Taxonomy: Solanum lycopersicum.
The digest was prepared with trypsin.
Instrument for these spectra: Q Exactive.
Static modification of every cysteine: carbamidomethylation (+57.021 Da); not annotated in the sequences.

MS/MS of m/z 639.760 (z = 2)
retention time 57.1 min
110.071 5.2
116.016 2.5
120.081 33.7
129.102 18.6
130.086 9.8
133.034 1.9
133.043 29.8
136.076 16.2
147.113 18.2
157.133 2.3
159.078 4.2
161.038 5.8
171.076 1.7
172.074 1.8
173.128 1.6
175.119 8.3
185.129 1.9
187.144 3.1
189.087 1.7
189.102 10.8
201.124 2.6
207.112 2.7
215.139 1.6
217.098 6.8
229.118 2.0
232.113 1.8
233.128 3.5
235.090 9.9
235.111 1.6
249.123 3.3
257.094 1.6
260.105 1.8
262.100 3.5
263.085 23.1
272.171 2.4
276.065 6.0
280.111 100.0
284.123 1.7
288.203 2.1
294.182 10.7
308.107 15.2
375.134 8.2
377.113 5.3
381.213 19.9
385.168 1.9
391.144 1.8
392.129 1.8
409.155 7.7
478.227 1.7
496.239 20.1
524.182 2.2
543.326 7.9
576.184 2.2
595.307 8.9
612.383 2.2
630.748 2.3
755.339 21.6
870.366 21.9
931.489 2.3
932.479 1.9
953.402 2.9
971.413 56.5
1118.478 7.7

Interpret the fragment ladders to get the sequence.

For precursor m/z 639.760 and charge 2+: neutral mass 1277.505 Da.

y-ion ladder, read starting at the C-terminus, from H2O plus a proton (19.018):
y1 147.113: +128.095 = K
y2 294.182: +147.069 = F
y3 381.213: +87.031 = S
y4 496.239: +115.026 = D
y5 595.307: +99.068 = V
y6 755.339: +160.032 = C(+57.02)
y7 870.366: +115.027 = D
y8 971.413: +101.047 = T
y9 1118.478: +147.065 = F
Remainder from the last y ion to MH+: 160.03 = C(+57.02)

With a proton (1.007) as the starting point, the b ladder from the N-terminus reads:
b2 308.107: +307.100 = perhaps C(+57.02) + F (order unknown)
b3 409.155: +101.048 = T
b4 524.182: +115.027 = D

The spectrum is assigned to CFTDCVDSFK, calculated mass 1277.506 Da.

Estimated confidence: 0.99
Annotated peaks:
| m/z | ion |
|---|---|
| 120.08 | immonium F |
| 129.10 | y1-H2O |
| 130.09 | y1-NH3 |
| 133.04 | a1 |
| 147.11 | y1 |
| 232.11 | internal CV-CO |
| 249.12 | internal FT |
| 260.11 | internal CV |
| 276.07 | internal DC |
| 280.11 | a2 |
| 294.18 | y2 |
| 308.11 | b2 |
| 375.13 | internal DCV |
| 377.11 | internal TDC |
| 381.21 | y3 |
| 391.14 | b3-H2O |
| 409.16 | b3 |
| 478.23 | y4-H2O |
| 496.24 | y4 |
| 524.18 | b4 |
| 595.31 | y5 |
| 630.75 | prec-H2O²⁺ |
| 755.34 | y6 |
| 870.37 | y7 |
| 953.40 | y8-H2O |
| 971.41 | y8 |
| 1118.48 | y9 |